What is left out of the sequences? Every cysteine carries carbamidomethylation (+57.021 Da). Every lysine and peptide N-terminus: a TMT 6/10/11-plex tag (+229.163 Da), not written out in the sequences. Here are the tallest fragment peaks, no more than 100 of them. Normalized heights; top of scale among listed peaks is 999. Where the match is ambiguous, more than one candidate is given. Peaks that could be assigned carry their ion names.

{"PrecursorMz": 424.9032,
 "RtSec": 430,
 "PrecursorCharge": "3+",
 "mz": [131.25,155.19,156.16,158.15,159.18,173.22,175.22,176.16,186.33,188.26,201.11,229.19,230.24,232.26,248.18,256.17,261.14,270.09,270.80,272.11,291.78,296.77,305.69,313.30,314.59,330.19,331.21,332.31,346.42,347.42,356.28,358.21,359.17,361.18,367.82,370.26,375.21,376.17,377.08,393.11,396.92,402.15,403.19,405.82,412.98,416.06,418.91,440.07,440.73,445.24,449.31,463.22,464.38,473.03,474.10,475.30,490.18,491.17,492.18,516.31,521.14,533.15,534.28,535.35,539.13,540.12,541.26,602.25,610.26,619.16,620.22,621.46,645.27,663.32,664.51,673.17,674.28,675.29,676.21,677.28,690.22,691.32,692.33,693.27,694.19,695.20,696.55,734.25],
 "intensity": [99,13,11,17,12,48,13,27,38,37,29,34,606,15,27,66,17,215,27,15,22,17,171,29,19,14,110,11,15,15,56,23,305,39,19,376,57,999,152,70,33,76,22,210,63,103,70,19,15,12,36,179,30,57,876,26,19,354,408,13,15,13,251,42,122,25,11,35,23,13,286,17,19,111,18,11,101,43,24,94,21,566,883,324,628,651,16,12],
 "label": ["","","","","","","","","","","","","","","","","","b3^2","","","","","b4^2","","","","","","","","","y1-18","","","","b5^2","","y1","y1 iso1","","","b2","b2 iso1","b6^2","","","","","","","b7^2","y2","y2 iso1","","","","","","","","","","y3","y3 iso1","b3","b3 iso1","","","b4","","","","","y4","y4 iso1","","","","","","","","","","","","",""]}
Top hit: GDHAEASK
Assignment confidence: high
Formula: C48[13C]8H91N13[15N]2O18; Calculated mass: 1271.6876 Da; Explained intensity: 28%; Organism: Mus musculus; Neutral mass: 1271.688 Da; Residues whose order the peaks leave open: G1-D2

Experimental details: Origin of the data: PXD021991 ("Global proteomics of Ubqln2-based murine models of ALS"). The study's record names Homo sapiens and Mus musculus. Urea lysis, reduction/alkylation, methanol-chloroform precipitation, LysC/trypsin digestion, TMT10-plex labelling, basic-pH reversed-phase fractionation (12 fractions), nanoLC C18 with SPS-MS3 on an Orbitrap Fusion. Recorded for this sample: material: hippocampus; tmt channels: Ubqln2 knockout and wild type littermates mixed; method: TMT10-plex SPS-MS3, Orbitrap Fusion; fraction: 7. The enzyme used for digestion was trypsin. MS2 fragmentation method: CID. Expect fragment mass errors of up to 0.5 m/z.